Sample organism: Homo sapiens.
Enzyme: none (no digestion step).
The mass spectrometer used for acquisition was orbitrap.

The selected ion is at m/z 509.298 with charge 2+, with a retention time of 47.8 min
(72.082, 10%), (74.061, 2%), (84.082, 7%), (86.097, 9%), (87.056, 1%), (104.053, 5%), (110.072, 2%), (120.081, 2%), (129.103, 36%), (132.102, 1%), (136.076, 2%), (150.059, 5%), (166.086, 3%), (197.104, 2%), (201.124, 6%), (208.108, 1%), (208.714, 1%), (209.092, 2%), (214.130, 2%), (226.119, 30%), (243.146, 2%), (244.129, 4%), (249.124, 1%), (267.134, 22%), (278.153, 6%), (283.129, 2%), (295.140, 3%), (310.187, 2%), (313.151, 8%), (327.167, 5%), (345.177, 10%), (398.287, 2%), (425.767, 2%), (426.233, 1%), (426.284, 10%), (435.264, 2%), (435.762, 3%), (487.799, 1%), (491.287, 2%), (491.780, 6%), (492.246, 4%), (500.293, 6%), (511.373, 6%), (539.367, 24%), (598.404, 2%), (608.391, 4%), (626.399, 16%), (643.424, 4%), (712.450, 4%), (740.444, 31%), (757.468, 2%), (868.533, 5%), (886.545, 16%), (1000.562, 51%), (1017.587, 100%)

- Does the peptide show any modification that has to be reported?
  No modifications to list.

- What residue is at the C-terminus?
  M, methionine.

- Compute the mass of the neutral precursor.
  From (m/z − 1.00728) × 2 we get 1016.581 Da.

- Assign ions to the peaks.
  parent+ 1017.587, b7+ 740.444, b5+ 539.367, b6+ 626.399, imm V 72.082, b4+ 426.284, imm L/I 86.097, imm K-NH3 84.082, y2+ 278.153, parent-H2O++ 500.293, a5+ 511.373, imm M 104.053, y1+ 150.059, b8+ 868.533, a7+ 712.450, b6-H2O+ 608.391, a6+ 598.404, b8-H2O++ 425.767, b2-NH3+ 197.104, b2+ 214.130, a4+ 398.287, b3-NH3+ 310.187, imm N 87.056

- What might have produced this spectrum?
  #1 GRLVLSNKM - firm

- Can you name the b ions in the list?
  b2, b4, b5, b6, b7 and b8.

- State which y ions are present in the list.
  y1 and y2.

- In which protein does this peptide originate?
  Protein CASP (CUX1, Q13948), residues 608 to 616.